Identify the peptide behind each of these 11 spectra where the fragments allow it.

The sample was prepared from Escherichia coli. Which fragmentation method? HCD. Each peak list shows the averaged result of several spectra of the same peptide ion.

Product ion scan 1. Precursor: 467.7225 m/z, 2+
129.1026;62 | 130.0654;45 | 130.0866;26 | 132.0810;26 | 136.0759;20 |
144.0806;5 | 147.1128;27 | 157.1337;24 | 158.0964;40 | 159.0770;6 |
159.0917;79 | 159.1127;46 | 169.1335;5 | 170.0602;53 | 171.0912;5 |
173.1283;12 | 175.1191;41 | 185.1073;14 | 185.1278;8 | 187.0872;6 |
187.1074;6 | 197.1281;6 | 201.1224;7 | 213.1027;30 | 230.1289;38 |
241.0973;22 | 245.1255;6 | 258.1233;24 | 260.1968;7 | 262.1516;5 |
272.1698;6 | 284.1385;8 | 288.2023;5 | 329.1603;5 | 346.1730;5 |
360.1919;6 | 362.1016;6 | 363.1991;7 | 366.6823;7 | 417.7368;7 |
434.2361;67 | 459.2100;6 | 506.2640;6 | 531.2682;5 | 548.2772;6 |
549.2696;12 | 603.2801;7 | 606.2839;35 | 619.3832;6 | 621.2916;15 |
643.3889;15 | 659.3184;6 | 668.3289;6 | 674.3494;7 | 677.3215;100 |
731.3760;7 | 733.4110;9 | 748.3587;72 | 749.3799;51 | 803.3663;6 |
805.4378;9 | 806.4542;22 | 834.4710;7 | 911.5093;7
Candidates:
1. WAAGDATSR, almost certain, 99%
Bonds covered: 7 of 8
From protein: 2-methylcitrate dehydratase (prpD, P77243)
Organism: Escherichia coli
Matched peaks: 677.3215 y7, 159.0917 imm W, 748.3587 y8, 434.2361 y4, 175.1191 y1, 230.1289 a2, 606.2839 y6, 258.1233 b2, 363.1991 y3, 459.2100 p-NH3++, 245.1255 y2-NH3, 346.1730 y3-NH3, 262.1516 y2, 329.1603 b3

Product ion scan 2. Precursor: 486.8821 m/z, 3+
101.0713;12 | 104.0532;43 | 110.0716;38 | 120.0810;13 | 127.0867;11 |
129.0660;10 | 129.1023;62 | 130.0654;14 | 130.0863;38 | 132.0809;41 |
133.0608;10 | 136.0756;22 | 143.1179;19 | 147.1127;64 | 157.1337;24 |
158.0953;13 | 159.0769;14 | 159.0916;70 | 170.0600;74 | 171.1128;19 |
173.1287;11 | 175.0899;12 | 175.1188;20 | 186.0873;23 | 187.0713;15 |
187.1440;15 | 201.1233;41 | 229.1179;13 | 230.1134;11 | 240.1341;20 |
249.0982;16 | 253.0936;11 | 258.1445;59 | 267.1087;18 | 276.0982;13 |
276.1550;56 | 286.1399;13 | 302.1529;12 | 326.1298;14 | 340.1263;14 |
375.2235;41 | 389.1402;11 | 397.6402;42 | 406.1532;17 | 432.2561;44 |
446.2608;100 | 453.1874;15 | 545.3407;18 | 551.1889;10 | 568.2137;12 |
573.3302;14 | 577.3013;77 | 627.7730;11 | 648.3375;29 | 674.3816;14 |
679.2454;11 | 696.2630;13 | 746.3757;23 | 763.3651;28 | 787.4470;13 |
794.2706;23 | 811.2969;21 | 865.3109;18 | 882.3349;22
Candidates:
1. WEHN[+0.9840]QDAMAVEK, almost certain, 98%
Bonds covered: 9 of 11
From protein: Transaldolase A (talA, P0A867)
Organism: Escherichia coli
Matched peaks: 446.2608 y4, 577.3013 y5, 159.0916 imm W, 147.1127 y1, 129.1023 y1-H2O, 258.1445 y2-H2O, 276.1550 y2, 104.0532 imm M, 397.6402 b6-NH3++, 375.2235 y3, 201.1233 VE-CO internal, 130.0863 y1-NH3, 110.0716 imm H, 648.3375 y6, 763.3651 y7, 794.2706 b6-NH3, 882.3349 b7, 811.2969 b6, 143.1179 AV-CO internal, 171.1128 AV internal, 267.1087 EH internal, 865.3109 b7-NH3, 406.1532 b6++, 249.0982 EH-H2O internal, 453.1874 b3, 187.0713 DA internal, 340.1263 b5-NH3++, 130.0654 y2-NH3++, 159.0769 DA-CO internal, 276.0982 b4-NH3++, 229.1179 VE internal, 302.1529 MAV internal, 101.0713 imm Q, 568.2137 b4, 627.7730 y11-H2O++, 253.0936 HN[+0.9840] internal, 679.2454 b5-NH3, 551.1889 b4-NH3

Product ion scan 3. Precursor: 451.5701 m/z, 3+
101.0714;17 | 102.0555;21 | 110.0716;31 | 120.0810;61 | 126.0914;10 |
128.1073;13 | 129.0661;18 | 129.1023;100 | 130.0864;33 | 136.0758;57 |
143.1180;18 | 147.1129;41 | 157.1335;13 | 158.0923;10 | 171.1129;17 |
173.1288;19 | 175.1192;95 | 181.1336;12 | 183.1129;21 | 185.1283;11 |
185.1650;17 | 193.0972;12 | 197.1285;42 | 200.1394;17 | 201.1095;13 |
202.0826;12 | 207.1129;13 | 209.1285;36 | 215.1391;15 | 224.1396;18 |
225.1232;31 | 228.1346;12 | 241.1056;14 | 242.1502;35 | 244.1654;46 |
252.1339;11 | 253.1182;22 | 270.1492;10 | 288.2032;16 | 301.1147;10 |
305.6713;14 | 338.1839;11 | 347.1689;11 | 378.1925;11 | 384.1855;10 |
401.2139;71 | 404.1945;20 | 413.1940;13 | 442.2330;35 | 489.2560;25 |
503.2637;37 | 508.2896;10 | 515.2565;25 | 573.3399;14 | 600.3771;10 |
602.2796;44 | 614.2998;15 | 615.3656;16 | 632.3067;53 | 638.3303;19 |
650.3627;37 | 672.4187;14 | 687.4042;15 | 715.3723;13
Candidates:
1. YKQFALSNPER, almost certain, 99%
Bonds covered: 5 of 10
From protein: N-acetylmuramoyl-L-alanine amidase AmiC (amiC, P63883)
Organism: Escherichia coli
Matched peaks: 175.1192 y1, 401.2139 y3, 120.0810 imm F, 136.0758 imm Y, 602.2796 y5, 515.2565 y4, 102.0555 imm E, 638.3303 b5, 101.0714 imm Q, 201.1095 y3++, 715.3723 y6, 347.1689 QFA internal, 384.1855 y3-NH3, 158.0923 y1-NH3

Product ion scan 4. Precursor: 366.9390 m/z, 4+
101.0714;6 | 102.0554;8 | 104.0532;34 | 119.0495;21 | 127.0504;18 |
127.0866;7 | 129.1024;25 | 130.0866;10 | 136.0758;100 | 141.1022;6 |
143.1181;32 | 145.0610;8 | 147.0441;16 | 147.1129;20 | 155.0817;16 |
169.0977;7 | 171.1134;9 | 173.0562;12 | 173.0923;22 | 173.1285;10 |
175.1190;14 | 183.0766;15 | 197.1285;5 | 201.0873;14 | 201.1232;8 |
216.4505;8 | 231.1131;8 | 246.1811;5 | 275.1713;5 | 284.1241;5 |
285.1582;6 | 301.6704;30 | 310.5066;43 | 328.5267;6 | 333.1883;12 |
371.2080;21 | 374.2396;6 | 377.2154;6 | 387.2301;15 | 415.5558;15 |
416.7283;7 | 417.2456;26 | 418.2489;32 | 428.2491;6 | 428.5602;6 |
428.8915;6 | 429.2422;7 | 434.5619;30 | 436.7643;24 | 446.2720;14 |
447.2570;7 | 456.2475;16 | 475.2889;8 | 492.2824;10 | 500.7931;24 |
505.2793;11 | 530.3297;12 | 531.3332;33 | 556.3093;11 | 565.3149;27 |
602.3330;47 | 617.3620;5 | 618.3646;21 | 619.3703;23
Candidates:
1. YGDEQVKQWRR, almost certain, 99%
Bonds covered: 7 of 10
From protein: 2,3-bisphosphoglycerate-dependent phosphoglycerate mutase (gpmA, P62707)
Organism: Escherichia coli
Matched peaks: 136.0758 imm Y, 434.5619 y10+++, 565.3149 y8++, 436.7643 y6++, 500.7931 y7++, 387.2301 y5++, 415.5558 y9+++, 175.1190 y1, 556.3093 y8-H2O++, 492.2824 y7-NH3++, 102.0554 imm E, 377.2154 y8+++, 428.2491 y6-NH3++, 101.0714 imm Q

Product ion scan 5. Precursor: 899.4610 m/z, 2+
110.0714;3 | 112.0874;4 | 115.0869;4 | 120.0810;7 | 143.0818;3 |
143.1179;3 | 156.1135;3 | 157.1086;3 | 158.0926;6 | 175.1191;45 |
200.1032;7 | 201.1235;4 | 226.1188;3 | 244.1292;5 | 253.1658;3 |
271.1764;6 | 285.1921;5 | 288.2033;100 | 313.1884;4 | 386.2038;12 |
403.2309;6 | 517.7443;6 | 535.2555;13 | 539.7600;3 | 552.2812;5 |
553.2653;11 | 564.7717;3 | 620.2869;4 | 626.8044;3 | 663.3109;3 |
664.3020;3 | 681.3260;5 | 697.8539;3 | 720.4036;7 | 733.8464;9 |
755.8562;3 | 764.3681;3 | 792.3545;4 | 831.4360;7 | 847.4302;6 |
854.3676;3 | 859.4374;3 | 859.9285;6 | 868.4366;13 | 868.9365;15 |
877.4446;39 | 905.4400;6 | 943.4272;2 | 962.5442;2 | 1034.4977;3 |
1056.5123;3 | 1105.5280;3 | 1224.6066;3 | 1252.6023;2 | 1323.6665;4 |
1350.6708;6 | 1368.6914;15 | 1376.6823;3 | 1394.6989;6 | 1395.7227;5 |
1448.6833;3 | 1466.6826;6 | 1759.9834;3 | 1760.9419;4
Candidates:
1. AATILAEQLEAFVDLR + a potassium ion in place of a proton (+37.956 Da) (site open), highly likely, 90%
From protein: DNA-directed RNA polymerase subunit alpha (rpoA, P0A7Z4)
Organism: Escherichia coli
Matched peaks: 288.2033 y2, 175.1191 y1, 386.2038 y3-NH3, 831.4360 y7-H2O, 120.0810 imm F, 720.4036 y6, 403.2309 y3, 271.1764 y2-NH3, 158.0926 y1-NH3, 244.1292 b3, 112.0874 imm R-NH3, 115.0869 a2, 620.2869 y10-H2O++, 143.0818 b2, 226.1188 b3-H2O, 157.1086 y1-H2O

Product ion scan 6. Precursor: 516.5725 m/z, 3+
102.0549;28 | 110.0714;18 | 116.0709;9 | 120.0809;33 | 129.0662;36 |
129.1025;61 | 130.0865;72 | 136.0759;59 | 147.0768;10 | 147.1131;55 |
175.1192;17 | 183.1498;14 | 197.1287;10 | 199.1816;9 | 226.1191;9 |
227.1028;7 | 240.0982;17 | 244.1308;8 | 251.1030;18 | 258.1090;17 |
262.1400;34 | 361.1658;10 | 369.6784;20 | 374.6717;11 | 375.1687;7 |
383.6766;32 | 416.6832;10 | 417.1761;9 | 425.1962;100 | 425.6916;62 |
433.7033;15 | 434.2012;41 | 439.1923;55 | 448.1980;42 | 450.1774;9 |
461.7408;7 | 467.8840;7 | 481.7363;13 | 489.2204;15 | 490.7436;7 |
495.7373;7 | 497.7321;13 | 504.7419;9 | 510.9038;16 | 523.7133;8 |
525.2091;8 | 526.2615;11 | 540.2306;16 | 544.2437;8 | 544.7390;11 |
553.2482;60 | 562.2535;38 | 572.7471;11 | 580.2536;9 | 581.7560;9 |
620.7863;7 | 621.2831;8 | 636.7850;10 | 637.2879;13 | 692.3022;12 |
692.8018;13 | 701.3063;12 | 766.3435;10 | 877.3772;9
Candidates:
1. EQIIFPEIDYDK with a potassium ion in place of a proton (+37.956 Da); the site is not settled, highly likely, 90%
From protein: Large ribosomal subunit protein uL5 (rplE, P62399)
Organism: Escherichia coli
Matched peaks: 130.0865 y1-NH3, 129.1025 y1-H2O, 136.0759 imm Y, 147.1131 y1, 262.1400 y2, 120.0809 imm F, 102.0549 imm E, 540.2306 y4, 504.7419 y8-H2O++, 244.1308 y2-H2O

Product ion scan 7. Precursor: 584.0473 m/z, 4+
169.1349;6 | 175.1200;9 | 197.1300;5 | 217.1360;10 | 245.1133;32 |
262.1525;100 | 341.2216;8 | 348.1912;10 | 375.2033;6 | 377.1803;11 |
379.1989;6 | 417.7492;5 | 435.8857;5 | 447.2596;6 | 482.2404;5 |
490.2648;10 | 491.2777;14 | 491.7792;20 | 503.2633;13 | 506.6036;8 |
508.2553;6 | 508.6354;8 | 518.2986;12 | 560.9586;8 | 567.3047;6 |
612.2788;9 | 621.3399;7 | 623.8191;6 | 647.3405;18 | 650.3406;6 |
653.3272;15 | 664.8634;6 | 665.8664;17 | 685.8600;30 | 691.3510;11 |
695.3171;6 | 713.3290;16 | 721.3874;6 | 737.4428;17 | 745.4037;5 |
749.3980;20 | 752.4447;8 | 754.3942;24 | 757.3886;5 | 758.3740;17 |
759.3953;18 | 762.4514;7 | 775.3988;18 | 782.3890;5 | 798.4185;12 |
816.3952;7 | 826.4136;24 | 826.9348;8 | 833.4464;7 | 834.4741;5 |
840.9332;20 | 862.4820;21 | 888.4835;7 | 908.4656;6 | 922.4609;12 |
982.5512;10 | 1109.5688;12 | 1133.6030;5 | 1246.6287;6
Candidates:
1. YRYETLHADRVLYYIDSR, almost certain, 99%
Bonds covered: 12 of 17
From protein: Arginine--tRNA ligase (argS, P11875)
Organism: Escherichia coli
Matched peaks: 262.1525 y2, 685.8600 y11++, 754.3942 y12++, 826.4136 b6, 840.9332 b13++, 759.3953 b12++, 713.3290 b5, 653.3272 y5, 503.2633 y12+++, 798.4185 a6, 922.4609 b14++, 691.3510 b16+++, 377.1803 y3, 490.2648 y4, 612.2788 b4, 175.1200 y1, 560.9586 b13+++, 506.6036 b12+++, 816.3952 y6, 695.3171 b5-H2O, 650.3406 y10++, 482.2404 b7++, 435.8857 b10+++

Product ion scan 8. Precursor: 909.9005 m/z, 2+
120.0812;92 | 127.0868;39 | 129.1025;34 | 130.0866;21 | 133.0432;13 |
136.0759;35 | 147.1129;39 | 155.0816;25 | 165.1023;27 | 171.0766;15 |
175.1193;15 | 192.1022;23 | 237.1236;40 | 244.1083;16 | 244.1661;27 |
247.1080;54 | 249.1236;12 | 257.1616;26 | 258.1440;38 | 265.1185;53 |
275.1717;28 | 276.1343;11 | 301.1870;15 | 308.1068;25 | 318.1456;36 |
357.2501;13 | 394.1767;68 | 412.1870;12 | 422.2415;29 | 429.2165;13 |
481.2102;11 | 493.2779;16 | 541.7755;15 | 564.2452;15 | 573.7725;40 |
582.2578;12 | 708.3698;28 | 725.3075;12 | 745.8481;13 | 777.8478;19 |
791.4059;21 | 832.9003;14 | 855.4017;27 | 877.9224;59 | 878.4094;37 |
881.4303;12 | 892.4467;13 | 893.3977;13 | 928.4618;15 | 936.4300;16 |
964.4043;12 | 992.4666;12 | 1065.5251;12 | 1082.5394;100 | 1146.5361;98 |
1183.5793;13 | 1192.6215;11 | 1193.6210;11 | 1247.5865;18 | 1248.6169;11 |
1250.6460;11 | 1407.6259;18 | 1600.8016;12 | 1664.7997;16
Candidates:
1. YTFC[+57.0215]TPGHM[+15.9949]GGTAFQK, almost certain, 99%
Bonds covered: 11 of 15
From protein: Inducible lysine decarboxylase (cadA, P0A9H3)
Organism: Escherichia coli
Matched peaks: 1082.5394 y11-CH4SO, 1146.5361 y11, 120.0812 imm F, 394.1767 b3-H2O, 247.1080 b2-H2O, 265.1185 b2, 237.1236 a2, 573.7725 y11++, 127.0868 PG-CO internal, 147.1129 y1, 258.1440 y2-NH3, 136.0759 imm Y, 129.1025 y1-H2O, 422.2415 y3, 275.1717 y2, 708.3698 y7, 855.4017 y8, 257.1616 y2-H2O, 155.0816 PG internal, 308.1068 FC[+57.0215] internal, 791.4059 y8-CH4SO, 130.0866 y1-NH3, 777.8478 y14++, 1247.5865 y12, 1407.6259 y13, 493.2779 y4, 541.7755 y11-CH4SO++, 928.4618 y9-CH4SO, 1183.5793 y12-CH4SO, 745.8481 y14-CH4SO++, 133.0432 imm C(cam), 992.4666 y9, 964.4043 b8, 412.1870 b3, 249.1236 TF internal, 276.1343 FQ internal

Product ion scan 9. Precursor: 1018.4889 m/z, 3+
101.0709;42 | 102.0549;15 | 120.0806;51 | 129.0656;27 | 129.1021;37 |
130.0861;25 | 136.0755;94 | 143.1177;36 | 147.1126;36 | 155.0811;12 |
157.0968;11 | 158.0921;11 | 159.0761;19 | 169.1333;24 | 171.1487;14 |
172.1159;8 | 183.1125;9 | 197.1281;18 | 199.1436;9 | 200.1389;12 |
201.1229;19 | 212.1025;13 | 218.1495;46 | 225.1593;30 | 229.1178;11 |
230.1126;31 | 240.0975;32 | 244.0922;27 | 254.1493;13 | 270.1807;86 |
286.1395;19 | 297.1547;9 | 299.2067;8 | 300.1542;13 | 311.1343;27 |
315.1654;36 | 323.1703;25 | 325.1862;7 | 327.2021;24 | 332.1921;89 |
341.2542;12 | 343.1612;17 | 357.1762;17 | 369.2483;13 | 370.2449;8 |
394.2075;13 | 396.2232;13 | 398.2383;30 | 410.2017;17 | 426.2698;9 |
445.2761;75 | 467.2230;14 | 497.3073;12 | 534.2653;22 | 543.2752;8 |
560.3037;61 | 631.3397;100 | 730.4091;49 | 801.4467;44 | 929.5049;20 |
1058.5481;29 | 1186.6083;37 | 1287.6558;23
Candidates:
1. VVGAM[+15.9949]TGPVAQYGDQEFTGAEQAVADINAK, highly likely, 90%
Bonds covered: 14 of 29
Matched peaks: 631.3397 y6, 136.0755 imm Y, 332.1921 y3, 445.2761 y4, 560.3037 y5, 120.0806 imm F, 730.4091 y7, 218.1495 y2, 801.4467 y8, 101.0709 imm Q, 1186.6083 y12, 129.1021 y1-H2O, 147.1126 y1, 315.1654 y3-NH3, 230.1126 TGA internal, 1058.5481 y10, 129.0656 GA internal, 244.0922 DQ internal, 130.0861 y1-NH3, 169.1333 PV-CO internal, 327.2021 b4, 1287.6558 y13, 929.5049 y9, 201.1229 y2-NH3, 286.1395 VAD internal, 159.0761 TG internal, 197.1281 PV internal, 343.1612 DIN internal, 357.1762 AVAD internal, 102.0549 imm E, 171.1487 a2, 254.1493 GPV internal, 300.1542 ADI internal, 212.1025 TGA-H2O internal, 396.2232 PVAQ internal, 155.0811 GP internal, 200.1389 y2-H2O, 229.1178 DI internal, 157.0968 VG internal, 199.1436 b2, 299.2067 a4, 543.2752 y5-NH3, 325.1862 GPVA internal

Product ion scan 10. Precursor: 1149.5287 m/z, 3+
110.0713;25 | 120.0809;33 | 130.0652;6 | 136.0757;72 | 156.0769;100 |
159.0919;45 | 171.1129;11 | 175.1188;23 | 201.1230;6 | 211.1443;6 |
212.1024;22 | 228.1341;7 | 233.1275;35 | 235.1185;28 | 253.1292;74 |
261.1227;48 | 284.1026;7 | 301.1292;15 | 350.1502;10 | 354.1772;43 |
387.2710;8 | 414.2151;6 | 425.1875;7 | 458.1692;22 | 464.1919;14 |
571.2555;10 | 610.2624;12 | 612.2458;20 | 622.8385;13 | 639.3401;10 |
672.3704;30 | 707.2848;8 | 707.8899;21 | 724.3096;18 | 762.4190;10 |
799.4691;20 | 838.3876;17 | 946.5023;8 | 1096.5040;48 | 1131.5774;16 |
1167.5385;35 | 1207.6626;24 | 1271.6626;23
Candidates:
1. YTTTNYFEFYLPYYWNIAPNMDATITPH, about even, 60%
Matched peaks: 156.0769 y1, 253.1292 y2, 136.0757 imm Y, 1096.5040 y10, 261.1227 PY internal, 159.0919 imm W, 354.1772 y3, 233.1275 PY-CO internal, 120.0809 imm F, 235.1185 y2-H2O, 110.0713 imm H, 458.1692 PNMD internal, 212.1024 PN internal, 724.3096 PYYWN internal, 301.1292 WN internal, 464.1919 YWN internal, 610.2624 PYYW internal, 639.3401 y6, 350.1502 YW internal, 425.1875 NYF internal, 228.1341 NI internal, 211.1443 LP internal, 414.2151 WNI internal

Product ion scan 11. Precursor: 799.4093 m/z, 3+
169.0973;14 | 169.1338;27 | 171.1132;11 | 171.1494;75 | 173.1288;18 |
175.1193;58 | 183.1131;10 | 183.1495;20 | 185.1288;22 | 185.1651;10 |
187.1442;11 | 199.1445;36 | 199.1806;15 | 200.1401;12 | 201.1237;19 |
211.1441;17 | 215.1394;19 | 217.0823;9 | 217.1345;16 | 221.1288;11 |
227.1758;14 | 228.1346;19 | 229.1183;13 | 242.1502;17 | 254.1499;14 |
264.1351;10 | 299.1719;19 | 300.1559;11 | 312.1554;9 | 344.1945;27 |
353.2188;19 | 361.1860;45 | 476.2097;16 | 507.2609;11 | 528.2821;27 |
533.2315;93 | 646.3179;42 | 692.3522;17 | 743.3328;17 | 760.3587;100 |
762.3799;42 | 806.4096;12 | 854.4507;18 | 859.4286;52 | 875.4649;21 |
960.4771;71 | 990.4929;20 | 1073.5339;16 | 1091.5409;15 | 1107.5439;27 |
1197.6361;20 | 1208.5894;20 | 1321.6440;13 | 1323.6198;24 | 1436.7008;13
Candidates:
1. VVPSPVFYALDTFTVNLGDADR, almost certain, 99%
Bonds covered: 12 of 21
From protein: Flagellar protein FliL (fliL, P0ABX8)
Organism: Escherichia coli
Matched peaks: 760.3587 y7, 533.2315 y5, 171.1494 a2, 960.4771 y9, 175.1193 y1, 859.4286 y8, 361.1860 y3, 646.3179 y6, 199.1445 b2, 528.2821 PSPVF internal, 1107.5439 y10, 344.1945 PVF internal, 1323.6198 y12, 185.1288 AL internal, 1208.5894 y11, 201.1237 TV internal, 228.1346 NL internal, 173.1288 TV-CO internal, 743.3328 y7-NH3, 476.2097 y4, 229.1183 LD internal, 200.1401 NL-CO internal, 300.1559 ALD internal, 171.1132 LG internal, 507.2609 PVFY internal, 183.1131 TV-H2O internal, 217.0823 DT internal